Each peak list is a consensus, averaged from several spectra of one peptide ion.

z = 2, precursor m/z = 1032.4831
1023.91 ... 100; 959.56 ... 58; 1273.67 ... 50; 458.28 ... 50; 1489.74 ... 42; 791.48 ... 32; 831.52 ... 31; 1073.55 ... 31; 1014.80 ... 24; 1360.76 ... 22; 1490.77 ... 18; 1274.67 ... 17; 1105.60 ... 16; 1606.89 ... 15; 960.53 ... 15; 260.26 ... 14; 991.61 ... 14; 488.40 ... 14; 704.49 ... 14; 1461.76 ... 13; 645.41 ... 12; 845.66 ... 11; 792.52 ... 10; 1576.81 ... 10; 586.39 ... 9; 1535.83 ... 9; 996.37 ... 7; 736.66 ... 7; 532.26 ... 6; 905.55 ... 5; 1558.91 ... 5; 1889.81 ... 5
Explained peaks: 1023.91 precursor-H2O++, 959.56 b10+, 1273.67 b13+, 458.28 b4+, 1489.74 b15+, 791.48 y7+, 831.52 b9+, 1073.55 b11+, 1360.76 b14+, 1490.77 b15+ 13C, 1274.67 b13+ 13C, 1105.60 y10+, 1606.89 y16+, 960.53 b10+ 13C, 260.26 y2+, 991.61 y9+, 488.40 y4+, 704.49 y6+, 1461.76 y14-NH3+ or a15+, 645.41 a7+, 792.52 y7+ 13C, 1576.81 b16+, 586.39 b6+, 1535.83 y15+, 736.66 b15-H2O++, 1558.91 b16-H2O+
Candidates:
* ARDDAGSSAQNSLSESNNLK | confident, 99%
Modified residues: none; Calculated monoisotopic mass: 2062.9516 Da; Bond coverage: 11 of 19; Order not fixed by the main ion series: A1-D4, S7-A9, S12-L13, L19-K20

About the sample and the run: Sample from Zea mays. The fragmentation method was HCD. Fragment masses are of low resolution, good to about 0.5 m/z.